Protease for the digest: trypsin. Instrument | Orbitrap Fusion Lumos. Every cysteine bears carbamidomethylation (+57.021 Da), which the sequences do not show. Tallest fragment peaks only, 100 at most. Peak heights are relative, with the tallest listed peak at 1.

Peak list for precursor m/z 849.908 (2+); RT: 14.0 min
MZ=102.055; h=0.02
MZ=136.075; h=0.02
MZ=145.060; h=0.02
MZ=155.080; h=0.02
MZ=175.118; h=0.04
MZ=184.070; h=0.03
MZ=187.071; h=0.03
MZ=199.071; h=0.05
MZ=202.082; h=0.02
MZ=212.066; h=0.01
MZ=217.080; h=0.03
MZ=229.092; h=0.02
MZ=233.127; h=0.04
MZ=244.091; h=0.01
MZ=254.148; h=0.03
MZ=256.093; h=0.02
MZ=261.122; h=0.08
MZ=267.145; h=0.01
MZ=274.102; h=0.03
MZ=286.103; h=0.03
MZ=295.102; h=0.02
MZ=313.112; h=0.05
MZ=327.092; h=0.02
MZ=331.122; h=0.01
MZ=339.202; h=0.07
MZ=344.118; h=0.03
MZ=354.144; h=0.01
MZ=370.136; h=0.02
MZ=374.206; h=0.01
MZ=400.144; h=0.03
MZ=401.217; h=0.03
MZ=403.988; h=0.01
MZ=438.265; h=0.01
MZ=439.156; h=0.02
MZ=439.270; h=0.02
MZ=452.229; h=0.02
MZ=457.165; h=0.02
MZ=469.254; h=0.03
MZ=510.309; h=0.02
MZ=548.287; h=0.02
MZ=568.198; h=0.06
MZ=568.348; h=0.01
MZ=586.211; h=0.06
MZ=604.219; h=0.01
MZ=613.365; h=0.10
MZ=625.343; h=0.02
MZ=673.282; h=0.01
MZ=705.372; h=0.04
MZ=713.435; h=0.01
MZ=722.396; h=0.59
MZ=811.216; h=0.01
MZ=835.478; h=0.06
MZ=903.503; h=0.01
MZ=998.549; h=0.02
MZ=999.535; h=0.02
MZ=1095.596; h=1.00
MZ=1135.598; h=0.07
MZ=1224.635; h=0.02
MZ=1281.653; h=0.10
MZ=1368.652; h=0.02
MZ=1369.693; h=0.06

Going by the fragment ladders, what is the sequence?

For precursor m/z 849.908 and charge 2+: neutral mass 1697.801 Da.

y ions, from the C-terminus, starting at water plus a proton (19.018):
y1 175.118: +156.100 = R
y3 469.254: +294.136 = a mass that would fit F + F
y? 625.343: +156.089 = perhaps R, or G + V (order unknown)
y? 722.396: +97.053 = P
y? 835.478: +113.082 = L/I
y? 998.549: +163.071 = Y
y? 1095.596: +97.047 = P
y? 1224.635: +129.039 = E
y? 1281.653: +57.018 = G
MH+ - last y ion: 417.16 = residues left unassigned

b ions, from the N-terminus, starting at a proton (1.007):
b? 202.082: +201.075 = perhaps N + S (order unknown)
b? 331.122: +129.040 = E
b? 604.219: +273.097 = perhaps C(+57.02) + L/I, or S + W (order unknown)

The complement of y 1281.653 lies 87.04 from b 331.122: S

Result: {201.075}ESGEPYLP{156.089}{294.136}R, incomplete where a mass is shown. Mass does not tell L from I, so L stands for either.

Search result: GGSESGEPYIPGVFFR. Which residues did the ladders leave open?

GGS weighs 201.075, for the gap of 201.075.
GV weighs 156.090, for the gap of 156.089.
FF weighs 294.137, for the gap of 294.136.
The whole peptide comes to 1697.805 Da, against 1697.801 measured.

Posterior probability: 99%
Annotation: {"immonium E": 102.055, "immonium Y": 136.075, "int. GS": 145.060, "int. PG": 155.080, "y1": 175.118, "b3-H2O": 184.070, "int. GE": 187.071, "int. SE-H2O": 199.071, "b3": 202.082, "int. SE": 217.080, "int. PY-CO": 233.127, "int. PGV": 254.148, "int. GSE-H2O": 256.093, "int. PY": 261.122, "int. GSE": 274.102, "b4-H2O": 313.112, "b4": 331.122, "int. PYI": 374.206, "b5-H2O": 400.144, "int. PGVF": 401.217, "y3-NH3": 452.229, "b6-H2O": 457.165, "y3": 469.254, "int. PGVFF": 548.287, "b7-H2O": 586.211, "b7": 604.219, "y5": 625.343, "y6-NH3": 705.372, "y6": 722.396, "y7": 835.478, "y8": 998.549, "y9": 1095.596, "y10": 1224.635, "y11": 1281.653}